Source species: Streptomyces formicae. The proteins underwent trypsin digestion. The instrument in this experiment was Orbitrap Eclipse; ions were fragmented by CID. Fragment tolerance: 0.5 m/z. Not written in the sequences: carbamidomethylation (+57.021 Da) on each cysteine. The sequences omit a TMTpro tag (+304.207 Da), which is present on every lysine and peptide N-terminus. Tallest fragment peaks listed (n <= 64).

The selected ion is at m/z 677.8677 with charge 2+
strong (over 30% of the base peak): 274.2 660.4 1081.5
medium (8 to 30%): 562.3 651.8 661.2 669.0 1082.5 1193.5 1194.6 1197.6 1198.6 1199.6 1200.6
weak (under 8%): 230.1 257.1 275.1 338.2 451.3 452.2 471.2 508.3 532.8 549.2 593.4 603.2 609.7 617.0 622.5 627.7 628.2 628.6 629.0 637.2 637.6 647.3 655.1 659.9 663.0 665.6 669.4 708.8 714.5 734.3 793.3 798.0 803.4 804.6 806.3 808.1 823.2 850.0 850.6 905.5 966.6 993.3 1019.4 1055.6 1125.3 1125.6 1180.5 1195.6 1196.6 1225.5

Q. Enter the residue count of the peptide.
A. 9 residues long.

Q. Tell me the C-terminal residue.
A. R = arginine.

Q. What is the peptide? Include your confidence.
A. GAEIQYDVR
Confidence in the match: very high
Lower-ranked matches: -

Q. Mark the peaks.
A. 257.1 y2-NH3; 274.2 y2; 562.3 b3; 669.0 p-H2O 2+; 793.3 y6; 803.4 b5; 966.6 b6; 1081.5 b7; 1082.5 b7 iso1; 1180.5 b8